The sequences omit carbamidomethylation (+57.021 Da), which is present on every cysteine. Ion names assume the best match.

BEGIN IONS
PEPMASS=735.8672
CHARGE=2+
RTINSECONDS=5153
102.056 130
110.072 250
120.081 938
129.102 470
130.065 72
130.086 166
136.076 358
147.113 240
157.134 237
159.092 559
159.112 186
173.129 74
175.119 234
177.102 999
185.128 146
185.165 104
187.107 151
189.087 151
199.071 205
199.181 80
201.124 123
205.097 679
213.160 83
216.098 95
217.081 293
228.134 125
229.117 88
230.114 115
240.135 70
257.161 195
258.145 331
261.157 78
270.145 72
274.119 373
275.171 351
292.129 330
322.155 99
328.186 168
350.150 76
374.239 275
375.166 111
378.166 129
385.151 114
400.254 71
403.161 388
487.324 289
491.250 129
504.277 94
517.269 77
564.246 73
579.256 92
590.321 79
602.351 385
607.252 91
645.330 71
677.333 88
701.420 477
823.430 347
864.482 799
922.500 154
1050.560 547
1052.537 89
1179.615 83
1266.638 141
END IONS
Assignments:
147.11,y1 +K
275.17,y2 +Q
374.24,y3 +V
487.32,y4 +L
602.35,y5 +D
701.42,y6 +V
864.48,y7 +Y
1050.56,y8 +W
1179.62,y9 +E
1266.64,y10 +S
205.10,b2 +GF
292.13,b3 +S
607.25,b5 +EW
129.10,y1-H2O
130.09,y1-NH3
257.16,y2-H2O
258.15,y2-NH3
517.27,y8-NH3++
274.12,b3-H2O
403.16,b4-H2O
177.10,a2
579.26,a5
185.17,int. LV-CO
189.09,int. SE-CO
199.07,int. SE-H2O
201.12,int. DL-CO
213.16,int. LV
217.08,int. SE
228.13,int. VQ
229.12,int. DL
322.16,int. WY-CO
328.19,int. VDL
350.15,int. WY
378.17,int. YVD
491.25,int. YVDL
564.25,int. WYVD
102.06,Imm-E
120.08,Imm-F
136.08,Imm-Y
159.09,Imm-W
Ranking:
#1 GFSEWYVDLVQK [0.99]
PTMs: none | Mass error: +0.5 ppm | Backbone bonds with an ion: 10 of 11 | From protein: Proline--tRNA ligase (proS, Q1CXV1)

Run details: organism=Myxococcus xanthus DK 1622. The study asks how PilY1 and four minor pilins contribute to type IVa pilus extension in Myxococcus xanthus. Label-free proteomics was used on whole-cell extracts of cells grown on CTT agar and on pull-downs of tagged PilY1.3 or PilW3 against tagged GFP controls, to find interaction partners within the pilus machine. Conditions of this sample: strain: DK1622 derivative. Proteolysis was carried out with trypsin. Instrument used: Q Exactive.